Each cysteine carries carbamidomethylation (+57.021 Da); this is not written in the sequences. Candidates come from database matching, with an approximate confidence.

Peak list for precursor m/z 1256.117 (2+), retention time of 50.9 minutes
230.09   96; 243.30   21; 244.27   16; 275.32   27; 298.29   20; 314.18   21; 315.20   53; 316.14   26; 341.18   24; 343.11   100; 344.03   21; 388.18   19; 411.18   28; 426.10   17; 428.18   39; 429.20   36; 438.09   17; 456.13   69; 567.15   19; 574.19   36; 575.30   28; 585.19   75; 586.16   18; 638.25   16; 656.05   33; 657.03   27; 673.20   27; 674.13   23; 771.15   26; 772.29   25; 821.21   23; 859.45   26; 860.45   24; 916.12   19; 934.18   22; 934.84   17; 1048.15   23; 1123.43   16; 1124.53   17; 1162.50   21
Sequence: DGGLLEADYLDPETYGEVGEIKK, probability 99%
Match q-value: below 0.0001
Taxon: Bacillus subtilis
Precursor neutral mass: 2510.219 Da
Peak labels:
230.09: b3
275.32: y2
343.11: b4
388.18: y3
428.18: a5
438.09: b5-H2O
456.13: b5
567.15: b6-H2O
574.19: y5
585.19: b6
586.16: b6 iso1
638.25: b7-H2O
656.05: b7
673.20: y6
771.15: b8
859.45: y8
916.12: b9-H2O
934.18: b9
1123.43: y10
1162.50: b11

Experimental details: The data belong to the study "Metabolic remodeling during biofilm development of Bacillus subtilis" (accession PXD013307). The sample is from Bacillus subtilis subsp. subtilis NCIB 3610 = ATCC 6051 = DSM 10. Digestion protease: trypsin. Fragmentation: HCD. Fragment masses are of low resolution, good to about 0.5 m/z.